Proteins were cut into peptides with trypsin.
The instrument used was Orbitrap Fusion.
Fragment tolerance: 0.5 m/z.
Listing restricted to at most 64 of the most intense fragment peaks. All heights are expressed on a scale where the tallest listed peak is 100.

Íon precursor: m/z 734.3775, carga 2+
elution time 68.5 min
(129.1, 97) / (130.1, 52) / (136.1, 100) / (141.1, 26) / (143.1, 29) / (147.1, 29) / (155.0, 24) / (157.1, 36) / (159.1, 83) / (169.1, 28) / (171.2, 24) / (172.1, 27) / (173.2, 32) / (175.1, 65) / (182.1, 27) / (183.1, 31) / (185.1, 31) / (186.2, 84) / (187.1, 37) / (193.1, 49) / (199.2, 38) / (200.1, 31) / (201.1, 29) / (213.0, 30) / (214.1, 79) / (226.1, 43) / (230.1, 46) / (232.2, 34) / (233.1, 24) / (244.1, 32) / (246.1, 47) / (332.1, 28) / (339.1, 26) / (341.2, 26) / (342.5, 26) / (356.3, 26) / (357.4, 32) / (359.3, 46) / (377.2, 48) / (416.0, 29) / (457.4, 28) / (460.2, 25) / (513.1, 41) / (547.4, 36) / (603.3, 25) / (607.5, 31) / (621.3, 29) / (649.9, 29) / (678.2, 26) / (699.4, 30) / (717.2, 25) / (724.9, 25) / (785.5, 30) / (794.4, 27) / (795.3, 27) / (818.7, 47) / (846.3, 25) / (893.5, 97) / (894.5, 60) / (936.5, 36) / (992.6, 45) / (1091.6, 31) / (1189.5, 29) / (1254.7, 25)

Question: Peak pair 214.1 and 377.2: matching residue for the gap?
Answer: The peaks are 163.1 apart, matching tyrosine (Y) with residue mass 163.1.

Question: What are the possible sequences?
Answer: NVYVVVSGTDWTK (confidence 99%)

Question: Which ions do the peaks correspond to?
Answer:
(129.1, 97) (y1-H2O) / (130.1, 52) (?) / (136.1, 100) (imm Y) / (141.1, 26) (?) / (143.1, 29) (?) / (147.1, 29) (y1) / (155.0, 24) (?) / (157.1, 36) (?) / (159.1, 83) (imm W) / (169.1, 28) (?) / (171.2, 24) (?) / (172.1, 27) (?) / (173.2, 32) (?) / (175.1, 65) (?) / (182.1, 27) (?) / (183.1, 31) (?) / (185.1, 31) (?) / (186.2, 84) (a2) / (187.1, 37) (?) / (193.1, 49) (?) / (199.2, 38) (?) / (200.1, 31) (?) / (201.1, 29) (?) / (213.0, 30) (?) / (214.1, 79) (b2) / (226.1, 43) (?) / (230.1, 46) (?) / (232.2, 34) (?) / (233.1, 24) (?) / (244.1, 32) (?) / (246.1, 47) (?) / (332.1, 28) (?) / (339.1, 26) (?) / (341.2, 26) (?) / (342.5, 26) (?) / (356.3, 26) (?) / (357.4, 32) (?) / (359.3, 46) (?) / (377.2, 48) (b3) / (416.0, 29) (?) / (457.4, 28) (?) / (460.2, 25) (?) / (513.1, 41) (?) / (547.4, 36) (a5) / (603.3, 25) (?) / (607.5, 31) (?) / (621.3, 29) (?) / (649.9, 29) (?) / (678.2, 26) (?) / (699.4, 30) (?) / (717.2, 25) (?) / (724.9, 25) (?) / (785.5, 30) (?) / (794.4, 27) (y7) / (795.3, 27) (?) / (818.7, 47) (?) / (846.3, 25) (?) / (893.5, 97) (y8) / (894.5, 60) (y8 M+1) / (936.5, 36) (?) / (992.6, 45) (y9) / (1091.6, 31) (y10) / (1189.5, 29) (?) / (1254.7, 25) (y11)

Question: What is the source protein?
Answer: Thioesterase superfamily (MSMEI_3454, I7G326), residues 141 to 153 (other genes whose proteins hold it: 1).

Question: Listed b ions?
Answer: b2 and b3.